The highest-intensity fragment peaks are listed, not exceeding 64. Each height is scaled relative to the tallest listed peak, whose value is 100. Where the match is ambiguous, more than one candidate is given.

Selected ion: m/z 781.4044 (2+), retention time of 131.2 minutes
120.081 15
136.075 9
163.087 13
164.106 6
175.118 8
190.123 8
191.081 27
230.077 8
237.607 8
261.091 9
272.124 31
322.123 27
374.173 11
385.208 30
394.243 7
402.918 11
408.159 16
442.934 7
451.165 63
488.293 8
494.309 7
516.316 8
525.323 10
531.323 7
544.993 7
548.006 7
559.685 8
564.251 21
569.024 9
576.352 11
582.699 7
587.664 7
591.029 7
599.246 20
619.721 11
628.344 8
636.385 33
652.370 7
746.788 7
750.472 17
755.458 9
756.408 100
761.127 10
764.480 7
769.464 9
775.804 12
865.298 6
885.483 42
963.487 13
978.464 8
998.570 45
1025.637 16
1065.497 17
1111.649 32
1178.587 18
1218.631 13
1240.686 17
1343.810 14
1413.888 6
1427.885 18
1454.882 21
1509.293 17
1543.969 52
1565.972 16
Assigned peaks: {"y7": 885.483, "y8 +L": 998.570, "y9 +L": 1111.649, "y10 +E": 1240.686, "b1 +[+43.0058]-F": 191.081, "b2 +M": 322.123, "b3 +E": 451.165, "b4 +L": 564.251, "a1": 163.087, "int MEL": 374.173, "imm. F": 120.081}
Assignment: [+43.0058]-FMELLEPLNERK (tentative)

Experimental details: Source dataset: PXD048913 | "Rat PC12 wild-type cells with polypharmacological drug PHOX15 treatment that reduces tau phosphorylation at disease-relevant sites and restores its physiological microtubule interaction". The sample was taken from Rattus norvegicus. The proteins underwent trypsin digestion. Acquisition was done on Q Exactive.